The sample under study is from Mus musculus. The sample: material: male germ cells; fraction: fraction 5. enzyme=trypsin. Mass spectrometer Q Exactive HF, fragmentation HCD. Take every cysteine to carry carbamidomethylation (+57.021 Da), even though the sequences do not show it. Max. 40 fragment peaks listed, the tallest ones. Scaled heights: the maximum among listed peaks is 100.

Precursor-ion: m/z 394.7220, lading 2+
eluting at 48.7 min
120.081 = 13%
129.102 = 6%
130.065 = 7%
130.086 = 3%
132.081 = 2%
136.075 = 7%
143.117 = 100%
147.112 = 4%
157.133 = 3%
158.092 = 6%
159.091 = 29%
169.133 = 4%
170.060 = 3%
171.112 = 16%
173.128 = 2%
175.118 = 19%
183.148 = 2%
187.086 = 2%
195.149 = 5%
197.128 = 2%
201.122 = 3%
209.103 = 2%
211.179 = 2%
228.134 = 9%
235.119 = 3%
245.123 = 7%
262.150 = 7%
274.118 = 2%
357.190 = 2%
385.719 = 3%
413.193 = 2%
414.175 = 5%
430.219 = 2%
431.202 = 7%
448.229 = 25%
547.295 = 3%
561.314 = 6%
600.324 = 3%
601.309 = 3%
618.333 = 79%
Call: GIGLWSR
Est. probability: 98%
Modified residues: none | Monoisotopic mass: 787.4341 Da | Precursor error: -5.9 ppm | Bonds covered: 5 of 6 | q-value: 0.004 | Protein match: Mediator of DNA damage checkpoint protein 1 (Mdc1, Q5PSV9)
Annotation: [(143.12, "a2"), (158.09, "y1-NH3"), (159.09, "W immonium"), (171.11, "b2"), (175.12, "y1"), (228.13, "b3"), (245.12, "y2-NH3"), (262.15, "y2"), (274.12, "int. WS"), (357.19, "int. GLW"), (385.72, "precursor-H2O++"), (430.22, "y3-H2O"), (431.20, "y3-NH3"), (448.23, "y3"), (561.31, "y4"), (600.32, "y5-H2O"), (601.31, "y5-NH3"), (618.33, "y5")]